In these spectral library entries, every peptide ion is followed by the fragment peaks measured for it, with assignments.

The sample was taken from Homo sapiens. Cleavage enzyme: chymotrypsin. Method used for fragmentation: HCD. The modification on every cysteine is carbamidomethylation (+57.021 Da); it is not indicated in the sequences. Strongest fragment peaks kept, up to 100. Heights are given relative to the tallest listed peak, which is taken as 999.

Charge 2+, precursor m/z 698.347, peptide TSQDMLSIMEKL
129.102: 999
132.102: 106 [y(1)]
133.043: 74
136.076: 97
143.082: 82
161.092: 365 [a(2)]
166.086: 327
171.077: 70 [b(2)-H2O]
178.309: 97
178.316: 575
183.149: 109
187.072: 78
188.071: 138
189.087: 263 [b(2)]
199.144: 75
201.124: 119 [int(LS)]
205.097: 125
215.139: 84
216.098: 140 [int(SQ)]
226.119: 246
227.103: 99
228.135: 90
229.155: 70
233.132: 117
240.135: 340 [int(EK-H2O)]
244.093: 213 [int(QD)]
247.075: 74 [int(DM)]
258.109: 81
258.145: 116 [int(EK)]
260.197: 520 [y(2)]
261.091: 102 [int(ME)]
262.086: 65
277.119: 130
294.182: 130
299.136: 143 [b(3)-H2O]
316.130: 113
326.172: 69
331.125: 134 [int(SQD)]
332.165: 64 [int(MLS)]
339.203: 122
355.144: 67
371.229: 162 [y(3)-H2O]
373.155: 75
375.134: 75 [int(QDM)]
389.186: 148 [int(MEK)]
389.240: 242 [y(3)]
414.163: 93 [b(4)-H2O]
416.182: 74
416.206: 64
429.181: 73
432.174: 307 [b(4)]
443.196: 92
461.207: 194 [int(SIME)]
470.298: 212
471.192: 65
487.216: 113
520.281: 612 [y(4)]
540.214: 72
542.266: 83
545.203: 84 [b(5)-H2O]
557.239: 70
563.214: 110 [b(5)]
589.303: 79
595.303: 295 [y(10)-H2O++]
614.278: 79
619.346: 143
633.365: 293 [y(5)]
653.298: 71
658.288: 75 [b(6)-H2O]
676.261: 133
676.300: 72 [b(6)]
684.369: 98
690.379: 80
695.320: 141
702.385: 101 [y(6)-H2O]
720.397: 882 [y(6)]
745.319: 127 [b(7)-H2O]
763.330: 63 [b(7)]
775.330: 137
782.332: 75
812.427: 120
831.403: 212
833.481: 617 [y(7)]
874.399: 90
897.517: 185
899.462: 79
924.481: 86
925.511: 456
930.473: 118
964.521: 453 [y(8)]
1008.432: 65
1045.616: 146
1079.549: 892 [y(9)]
1107.498: 80
1150.621: 71
1174.659: 152
1190.581: 211 [y(10)-NH3]
1206.562: 87
1207.605: 314 [y(10)]
1294.638: 88 [y(11)]
Assignment confidence: firm, 99%

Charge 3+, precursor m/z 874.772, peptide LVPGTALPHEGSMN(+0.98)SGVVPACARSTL
159.092: 56
173.129: 32
178.313: 80
182.082: 30
185.093: 31
185.165: 227 [a(2)]
201.124: 46
204.087: 37
213.160: 106 [b(2)]
219.080: 42
228.135: 44
229.155: 70
233.166: 52
256.130: 43 [int(PGT)]
260.125: 405
261.160: 34
274.093: 57
300.172: 49
316.151: 421
327.168: 62 [int(PGTA)]
342.204: 39
383.230: 42 [int(TALP)]
389.147: 75
401.241: 163
407.194: 30
411.225: 46
429.178: 65
429.236: 824
438.226: 523 [y(8)++]
440.252: 101 [int(PGTAL)]
446.205: 734
452.112: 47
457.210: 82
474.237: 62
487.760: 143 [y(9)++]
496.315: 32
502.232: 251
547.319: 32 [y(5)]
570.294: 157
587.321: 349
597.269: 61
597.306: 126
612.283: 55
612.753: 37
615.316: 896
627.808: 72
630.294: 47
630.356: 31
643.368: 33
651.285: 39
660.290: 233
662.288: 31
669.295: 379
678.333: 54
695.826: 32
704.833: 311
707.353: 94 [y(6)]
709.825: 144
712.369: 79
718.830: 450
734.874: 84
743.378: 286
743.880: 999
754.367: 66
759.360: 38
768.364: 194
778.390: 105 [y(7)]
780.716: 32
803.407: 41
830.304: 68
937.435: 31 [y(18)++]
940.449: 34
947.466: 31
972.980: 40
974.512: 349 [y(9)]
985.960: 188 [y(19)++]
988.157: 89
997.408: 72
1042.502: 36 [y(20)++]
1073.581: 38 [y(10)]
1078.513: 47
1096.477: 100
1128.548: 39 [y(22)++]
1130.603: 53 [y(11)]
1157.056: 54 [y(23)++]
1193.529: 59
1196.575: 34 [y(24)-H2O++]
1197.077: 56 [y(24)-NH3++]
1205.582: 618 [y(24)++]
1217.635: 66 [y(12)]
1249.645: 34
1332.663: 32 [y(13)]
1337.583: 162
1389.699: 61
1436.652: 227
1486.750: 81
1530.820: 37
1535.720: 236
1607.755: 33 [y(16)]
1970.913: 48 [y(19)]
Assignment confidence: firm, 98%

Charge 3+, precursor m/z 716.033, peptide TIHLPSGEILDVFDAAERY
165.055: 15
178.314: 54
182.081: 38 [y(1)]
187.071: 25 [int(GE)]
187.108: 61 [int(DV-CO)]
187.144: 29 [a(2)]
199.181: 26 [int(IL-CO)]
201.124: 25 [int(LD-CO)]
204.098: 13
215.103: 34 [int(DV)]
215.139: 30 [b(2)]
219.149: 29 [int(VF-CO)]
227.176: 21 [int(IL)]
229.119: 76 [int(LD)]
233.165: 15
235.108: 18 [int(FD-CO)]
247.145: 15 [int(VF)]
251.151: 35 [int(IH)]
263.103: 43 [int(FD)]
282.182: 15
328.187: 23 [int(LDV)]
334.141: 20 [int(FDA)]
338.183: 89 [y(2)]
342.203: 68 [int(ILD)]
352.199: 147 [b(3)]
362.172: 24 [int(DVF)]
371.157: 20 [int(PSGE)]
381.189: 14
392.230: 22
404.222: 13
409.215: 22 [b(8)-H2O++]
418.220: 73 [b(8)++]
428.226: 16 [int(AAER)]
436.202: 26 [y(7)++]
437.288: 28 [a(4)]
451.759: 14
460.765: 40
465.283: 246 [b(4)]
465.757: 24 [b(9)-H2O++]
467.226: 121 [y(3)]
474.762: 133 [b(9)++]
484.241: 33 [int(PSGEI)]
517.307: 16
531.305: 48 [b(10)++]
538.263: 232 [y(4)]
543.253: 24 [y(9)++]
561.264: 18
579.813: 14 [b(11)-H2O++]
581.810: 20
588.818: 158 [b(11)++]
596.306: 16
597.326: 18 [int(PSGEIL)]
597.624: 23
609.300: 457 [y(5)]
621.300: 24
638.352: 22 [b(12)++]
649.367: 24 [b(6)]
653.349: 16
690.322: 65
706.317: 16 [y(6)-H2O]
706.390: 31 [b(7)]
708.332: 30
712.353: 90
724.327: 646 [y(6)]
734.385: 38
789.390: 19
807.438: 24 [a(8)]
817.422: 23 [b(8)-H2O]
819.718: 14
819.968: 20
823.378: 48
825.436: 20
835.432: 643 [b(8)]
847.471: 20
853.386: 28 [y(7)-H2O]
871.396: 999 [y(7)]
879.921: 14
886.927: 16
887.426: 20
887.802: 16
895.933: 104
904.418: 44
920.522: 38 [a(9)]
930.505: 26 [b(9)-H2O]
941.506: 24
948.516: 564 [b(9)]
959.518: 30
962.496: 39
970.464: 246 [y(8)]
983.509: 19
1049.527: 24
1061.601: 87 [b(10)]
1063.544: 22
1067.481: 22 [y(9)-H2O]
1085.492: 511 [y(9)]
1162.611: 38
1176.628: 427 [b(11)]
1198.576: 127 [y(10)]
1275.696: 113 [b(12)]
1500.735: 26
Assignment confidence: firm, 99%

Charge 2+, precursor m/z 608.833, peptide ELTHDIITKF
120.081: 125 [imm. F]
129.103: 571
132.102: 26
136.076: 59
166.087: 120 [y(1)]
169.098: 42
173.129: 76
178.311: 29
182.082: 47
185.092: 31
187.108: 99
197.129: 44
201.124: 129
212.140: 44
215.103: 213
215.139: 163 [a(2)]
217.134: 33
225.124: 28 [b(2)-H2O]
228.171: 81
229.155: 33
230.150: 219
231.098: 26
243.135: 82 [b(2)]
245.077: 63
247.112: 999
284.161: 50
294.182: 147 [y(2)]
327.240: 92
328.115: 34
330.167: 147
344.146: 92
346.125: 50
346.181: 74
395.230: 89 [y(3)]
401.241: 37
411.152: 31
413.204: 33
426.309: 134
427.184: 41
428.288: 46
429.163: 38
437.247: 60 [y(7)++]
445.194: 38
463.231: 27 [b(4)-H2O]
467.226: 36 [int(LTHD)]
474.276: 100
479.263: 36 [int(HDII)]
487.771: 85 [y(8)++]
508.284: 27
508.315: 28 [y(4)]
509.346: 34
510.221: 63
513.788: 60
526.295: 55 [b(9)++]
527.357: 197
528.232: 123
535.298: 46
546.242: 51
573.344: 122
578.258: 117 [b(5)-H2O]
580.311: 58
590.823: 28
591.272: 37
591.318: 64
596.269: 130 [b(5)]
599.829: 217 [prec-H2O++]
621.399: 30 [y(5)]
627.300: 124
628.404: 147
645.311: 103
663.348: 52
672.413: 57
681.358: 69 [a(6)]
691.343: 141 [b(6)-H2O]
704.366: 26
708.358: 28
709.353: 213 [b(6)]
726.368: 65
736.426: 56 [y(6)]
739.437: 60
744.379: 49
757.446: 97
773.461: 55
794.443: 28 [a(7)]
804.427: 113 [b(7)-H2O]
822.437: 178 [b(7)]
854.464: 38
872.474: 119
874.502: 38
887.464: 105
905.475: 148 [b(8)-H2O]
921.419: 31
923.485: 88 [b(8)]
929.515: 44
935.521: 33
943.549: 30
953.531: 117
971.542: 396
974.532: 75 [y(8)]
1118.578: 30
Assignment confidence: firm, 99%